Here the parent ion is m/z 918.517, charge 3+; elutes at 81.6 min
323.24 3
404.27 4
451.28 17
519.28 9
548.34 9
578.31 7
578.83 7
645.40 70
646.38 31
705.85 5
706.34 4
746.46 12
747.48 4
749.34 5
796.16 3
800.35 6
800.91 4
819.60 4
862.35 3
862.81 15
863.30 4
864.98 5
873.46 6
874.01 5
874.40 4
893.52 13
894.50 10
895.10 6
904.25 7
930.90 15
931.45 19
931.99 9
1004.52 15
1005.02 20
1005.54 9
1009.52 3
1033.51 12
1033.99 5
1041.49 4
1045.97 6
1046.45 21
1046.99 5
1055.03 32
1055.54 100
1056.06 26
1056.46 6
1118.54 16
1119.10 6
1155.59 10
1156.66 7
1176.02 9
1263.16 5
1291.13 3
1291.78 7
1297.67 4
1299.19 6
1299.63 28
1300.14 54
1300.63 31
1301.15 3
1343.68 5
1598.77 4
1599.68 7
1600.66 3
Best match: (+304.21)-VDFGK(+304.21)PSASTFDFTPPK(+304.21) (very high)
Mods: a TMTpro tag on the N-terminus, a TMTpro tag on K5 and a TMTpro tag on K17
Formula: C110[13C]21H200N22[15N]6O35
Matched intensity: 50%
Bonds covered: 12 of 16
Source protein: MucB/RseB N-terminal domain-containing protein (KY5_4729, A0A291QE18)
Location: 282-298
Protein's organism: Streptomyces formicae
Measured neutral mass: 2752.529 Da
Order not shown by the fragments: F3-K5, P6-A8
Matched peaks:
1055.54	b14++
645.40	y3
646.38	y3 13C
1046.45	b14-H2O++ or b14-NH3++
1005.02	b13++
931.45	b12++
451.28	y1
1118.54	y15++
893.52	y5
746.46	y4
1155.59	y7
519.28	b2
1176.02	y16++
548.34	y2
1156.66	y7 13C
873.46	b11++
749.34	b9++
1343.68	y9
705.85	b8++
747.48	y4 13C
404.27	b1
1598.77	y12
323.24	y3++

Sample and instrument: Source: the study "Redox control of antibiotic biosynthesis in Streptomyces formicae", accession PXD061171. Organism: Streptomyces formicae. The sample: material: whole-cell biomass; medium: SFM agar; time: 5 days growth. The digestion used trypsin. Spectra were recorded on Orbitrap Eclipse using CID fragmentation. Fragments were measured at unit resolution, so match them within 0.5 m/z.